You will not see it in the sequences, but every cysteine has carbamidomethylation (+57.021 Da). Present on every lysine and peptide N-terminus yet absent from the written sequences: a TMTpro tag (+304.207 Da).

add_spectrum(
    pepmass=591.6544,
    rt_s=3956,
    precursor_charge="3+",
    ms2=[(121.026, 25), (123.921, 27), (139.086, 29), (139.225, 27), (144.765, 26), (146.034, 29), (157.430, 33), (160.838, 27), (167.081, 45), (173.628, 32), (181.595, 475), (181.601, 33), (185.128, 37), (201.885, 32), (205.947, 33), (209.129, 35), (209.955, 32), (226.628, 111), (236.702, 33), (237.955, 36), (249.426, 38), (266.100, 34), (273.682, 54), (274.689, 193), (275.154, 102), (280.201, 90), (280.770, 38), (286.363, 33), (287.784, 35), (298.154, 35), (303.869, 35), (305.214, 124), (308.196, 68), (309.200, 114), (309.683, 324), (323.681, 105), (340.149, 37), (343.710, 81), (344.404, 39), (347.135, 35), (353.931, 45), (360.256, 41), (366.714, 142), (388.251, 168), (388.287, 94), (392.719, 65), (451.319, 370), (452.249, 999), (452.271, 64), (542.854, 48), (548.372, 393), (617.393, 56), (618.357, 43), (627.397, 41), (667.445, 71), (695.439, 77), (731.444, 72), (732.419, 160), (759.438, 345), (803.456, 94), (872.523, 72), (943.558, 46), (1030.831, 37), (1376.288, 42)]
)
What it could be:
- M[+15.9949]PPLIADS[+79.9663]PK [0.99]
Chemical formula: C64[13C]14H132N13[15N]4O24PS
Mass error: -1.5 ppm
Backbone bonds with an ion: 6 of 9
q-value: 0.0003
Species: Mus musculus
Annotated peaks: b1+ (452.25); y2+ (548.37); y1+ (451.32); b4+ (759.44); y2++ (274.69); y4-H3PO4+ (732.42); y4-H3PO4++ (366.71); intact tag (305.21); y3-H3PO4++ (309.20); y5-H3PO4+ (803.46); b4-CH4SO+ (695.44); a4+ (731.44); b5+ (872.52); PPL internal (308.20); y3-H3PO4+ (617.39); b6+ (943.56); a3+ (618.36); IA internal (185.13)

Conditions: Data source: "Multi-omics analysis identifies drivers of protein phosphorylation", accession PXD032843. Sample organism: Mus musculus. Proteins were proteolysed with trypsin. Frag. method: HCD.